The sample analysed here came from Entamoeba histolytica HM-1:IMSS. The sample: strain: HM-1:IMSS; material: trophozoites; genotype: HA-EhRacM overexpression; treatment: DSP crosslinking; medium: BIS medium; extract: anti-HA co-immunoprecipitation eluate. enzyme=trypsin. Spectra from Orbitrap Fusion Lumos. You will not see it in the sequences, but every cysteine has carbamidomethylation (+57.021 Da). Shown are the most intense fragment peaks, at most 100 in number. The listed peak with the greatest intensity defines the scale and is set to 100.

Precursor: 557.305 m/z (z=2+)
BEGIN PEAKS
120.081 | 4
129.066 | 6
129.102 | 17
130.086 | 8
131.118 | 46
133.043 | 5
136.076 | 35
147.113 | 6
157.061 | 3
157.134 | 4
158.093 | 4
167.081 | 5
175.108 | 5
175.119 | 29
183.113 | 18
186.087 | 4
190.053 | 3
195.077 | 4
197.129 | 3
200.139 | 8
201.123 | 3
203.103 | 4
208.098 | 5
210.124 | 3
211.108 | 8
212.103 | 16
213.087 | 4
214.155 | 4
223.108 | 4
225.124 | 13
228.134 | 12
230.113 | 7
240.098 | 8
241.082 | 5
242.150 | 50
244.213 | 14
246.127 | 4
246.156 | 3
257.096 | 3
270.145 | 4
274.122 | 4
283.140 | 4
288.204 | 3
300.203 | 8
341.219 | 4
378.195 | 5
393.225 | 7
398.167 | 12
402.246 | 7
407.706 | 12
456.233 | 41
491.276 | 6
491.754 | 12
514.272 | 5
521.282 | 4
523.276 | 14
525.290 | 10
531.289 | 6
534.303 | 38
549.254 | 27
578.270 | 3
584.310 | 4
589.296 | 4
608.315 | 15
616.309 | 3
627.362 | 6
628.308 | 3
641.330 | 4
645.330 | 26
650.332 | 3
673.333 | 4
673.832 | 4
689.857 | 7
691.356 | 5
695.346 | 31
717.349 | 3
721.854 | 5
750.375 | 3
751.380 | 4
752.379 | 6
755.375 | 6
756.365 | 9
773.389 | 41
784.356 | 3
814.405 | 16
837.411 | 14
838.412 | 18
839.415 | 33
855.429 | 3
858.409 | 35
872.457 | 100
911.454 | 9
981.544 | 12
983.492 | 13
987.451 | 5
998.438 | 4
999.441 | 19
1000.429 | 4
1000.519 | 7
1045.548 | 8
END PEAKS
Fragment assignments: 158.093 is y1-NH3, 175.119 is y1, 214.155 is a2, 225.124 is b2-NH3, 242.150 is b2, 288.204 is y2, 341.219 is b3, 378.195 is y6-H2O++, 402.246 is y3, 491.754 is y8-H2O++, 531.289 is y4, 628.308 is y5-NH3, 645.330 is y5, 755.375 is y6-H2O, 756.365 is y6-NH3, 773.389 is y6, 855.429 is y7-NH3, 872.457 is y7, 983.492 is y8-NH3, 1000.519 is y8
Match: IQVQNENLR
Probability correct: 0.99
Modified residues: none | Formula: C46H80N16O16 | Theoretical neutral mass: 1112.5938 Da | Intensity explained: 31% | Bond coverage: 8 of 8 | Source protein: Uncharacterized protein (EHI_081630, C4M684) | Position in protein: 96-104 | Observed mass: 1112.595 Da
Another precursor seems to contribute: QEYSSQFAR, charge 2, m/z 558.26; its peaks: 246.156 is y2, 393.225 is y3, 521.282 is y4, 608.315 is y5, 695.346 is y6, 858.409 is y7, 987.451 is y8